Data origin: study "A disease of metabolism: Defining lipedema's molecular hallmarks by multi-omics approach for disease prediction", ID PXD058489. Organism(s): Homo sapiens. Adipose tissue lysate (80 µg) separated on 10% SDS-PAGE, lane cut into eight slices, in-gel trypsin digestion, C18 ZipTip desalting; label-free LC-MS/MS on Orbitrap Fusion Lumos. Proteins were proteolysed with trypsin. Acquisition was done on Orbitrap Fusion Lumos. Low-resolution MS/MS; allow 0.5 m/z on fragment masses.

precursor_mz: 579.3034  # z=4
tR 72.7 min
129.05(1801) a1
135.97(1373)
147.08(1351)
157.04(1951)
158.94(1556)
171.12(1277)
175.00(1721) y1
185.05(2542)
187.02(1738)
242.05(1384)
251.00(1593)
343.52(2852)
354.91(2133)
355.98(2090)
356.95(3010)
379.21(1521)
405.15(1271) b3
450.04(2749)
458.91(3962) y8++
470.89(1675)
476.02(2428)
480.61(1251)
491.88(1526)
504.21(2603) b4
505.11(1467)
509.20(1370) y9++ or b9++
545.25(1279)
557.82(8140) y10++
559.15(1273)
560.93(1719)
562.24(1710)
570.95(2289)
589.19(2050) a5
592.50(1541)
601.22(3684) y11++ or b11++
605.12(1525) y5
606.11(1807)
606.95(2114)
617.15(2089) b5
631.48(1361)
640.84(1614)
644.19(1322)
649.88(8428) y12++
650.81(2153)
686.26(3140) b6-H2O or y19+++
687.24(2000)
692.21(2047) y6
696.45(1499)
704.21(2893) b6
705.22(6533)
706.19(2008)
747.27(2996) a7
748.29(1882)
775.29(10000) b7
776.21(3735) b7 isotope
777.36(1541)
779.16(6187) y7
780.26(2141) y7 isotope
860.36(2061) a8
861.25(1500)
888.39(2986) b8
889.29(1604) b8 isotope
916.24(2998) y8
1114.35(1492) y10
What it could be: {"RTFVLSALQPSPTHSSSNTQR": 0.99}
PTMs: none; Molecular formula: C98H160N32O33; Calculated mass: 2313.1826 Da; Explained intensity: 53%; Bonds covered: 13 of 20; Protein match: Inter-alpha-trypsin inhibitor heavy chain H1 (ITIH1, P19827); Residues: 641-661; Protein's organism: Homo sapiens